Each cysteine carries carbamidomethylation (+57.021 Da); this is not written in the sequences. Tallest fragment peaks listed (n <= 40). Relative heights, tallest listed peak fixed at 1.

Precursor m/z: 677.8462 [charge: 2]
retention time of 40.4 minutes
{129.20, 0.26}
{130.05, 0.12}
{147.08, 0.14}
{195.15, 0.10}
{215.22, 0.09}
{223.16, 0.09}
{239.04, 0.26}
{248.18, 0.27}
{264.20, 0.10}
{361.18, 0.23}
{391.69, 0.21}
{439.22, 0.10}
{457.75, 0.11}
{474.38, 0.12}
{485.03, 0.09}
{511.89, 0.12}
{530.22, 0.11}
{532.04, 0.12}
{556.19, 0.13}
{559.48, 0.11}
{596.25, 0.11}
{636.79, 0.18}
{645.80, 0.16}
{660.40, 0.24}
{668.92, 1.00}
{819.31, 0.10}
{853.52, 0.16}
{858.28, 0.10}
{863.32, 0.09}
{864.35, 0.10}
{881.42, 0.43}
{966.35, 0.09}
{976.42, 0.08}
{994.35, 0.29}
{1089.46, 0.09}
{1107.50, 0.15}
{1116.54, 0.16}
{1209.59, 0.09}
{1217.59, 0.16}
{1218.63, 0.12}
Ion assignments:
- 147.08: y1
- 239.04: b2
- 248.18: y2
- 361.18: y3
- 474.38: y4
- 556.19: b5
- 668.92: precursor-H2O²⁺
- 863.32: b8-H2O
- 881.42: b8
- 976.42: b9-H2O
- 994.35: b9
- 1089.46: b10-H2O
- 1107.50: b10
- 1116.54: y10
- 1217.59: y11
- 1218.63: y11 iso1
Suggested sequence: HTDDSEPVILTK - 99%
Chemical formula: C58H95N15O22
Calculated monoisotopic mass: 1353.6776 Da
Mass error: +0.2 ppm
Bonds covered: 7 of 11
From protein: Family with sequence similarity 234 member A (fam234a, A0A8M1PZ20)
Taxon: Danio rerio
Residues whose order the peaks leave open: D3-S5, E6-V8

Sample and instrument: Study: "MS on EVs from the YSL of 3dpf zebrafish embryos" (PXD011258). The analysed material came from Danio rerio. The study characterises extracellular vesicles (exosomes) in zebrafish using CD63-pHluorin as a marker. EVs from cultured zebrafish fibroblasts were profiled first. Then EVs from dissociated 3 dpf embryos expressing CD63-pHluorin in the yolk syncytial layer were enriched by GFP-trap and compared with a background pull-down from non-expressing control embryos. Digested with trypsin. Tandem mass spectra were obtained on LTQ Orbitrap by means of HCD fragmentation. MS2 resolution: low (0.5 m/z tolerance).